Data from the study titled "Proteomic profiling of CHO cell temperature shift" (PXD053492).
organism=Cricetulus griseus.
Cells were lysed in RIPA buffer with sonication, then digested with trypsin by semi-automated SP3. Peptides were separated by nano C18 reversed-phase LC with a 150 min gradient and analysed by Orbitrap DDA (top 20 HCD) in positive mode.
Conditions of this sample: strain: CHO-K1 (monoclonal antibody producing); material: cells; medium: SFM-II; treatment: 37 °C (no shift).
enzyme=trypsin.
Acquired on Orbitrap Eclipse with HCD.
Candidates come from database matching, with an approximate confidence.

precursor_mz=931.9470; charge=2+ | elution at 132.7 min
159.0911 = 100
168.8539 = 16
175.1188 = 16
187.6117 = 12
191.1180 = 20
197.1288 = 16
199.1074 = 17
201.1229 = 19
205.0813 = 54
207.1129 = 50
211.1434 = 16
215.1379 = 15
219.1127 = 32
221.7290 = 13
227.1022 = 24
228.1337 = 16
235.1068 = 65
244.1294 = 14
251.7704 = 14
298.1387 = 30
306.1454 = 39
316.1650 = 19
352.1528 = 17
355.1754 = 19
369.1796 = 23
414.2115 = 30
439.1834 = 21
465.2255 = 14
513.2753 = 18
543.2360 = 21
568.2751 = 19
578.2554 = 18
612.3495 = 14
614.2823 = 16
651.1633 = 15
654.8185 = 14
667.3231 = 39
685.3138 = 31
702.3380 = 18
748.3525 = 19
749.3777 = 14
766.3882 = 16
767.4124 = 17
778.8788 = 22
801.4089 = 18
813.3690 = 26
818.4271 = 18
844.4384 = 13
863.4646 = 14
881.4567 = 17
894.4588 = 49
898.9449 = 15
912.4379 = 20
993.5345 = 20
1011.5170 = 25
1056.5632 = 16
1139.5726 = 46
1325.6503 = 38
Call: GSTPEAAAQVVQWVSFAD (0.99)
Modifications: none | Error: -2.8 ppm | Matched intensity: 40% | Bond coverage: 11 of 17 | Peptide ends: one end was not made by the enzyme | Stretches of unproven order: G1-A6, A17-D18
What each peak is:
ion	m/z
Imm-W	159.0911
y2	205.0813
internal-PEA	298.1387
internal-SFA	306.1454
y3	352.1528
internal-PEAA	369.1796
internal-VQW	414.2115
y4	439.1834
b6	543.2360
internal-PEAAAQ	568.2751
b7	614.2823
b8	685.3138
b9	813.3690
b10	912.4379
b11	1011.5170
b12	1139.5726
b13	1325.6503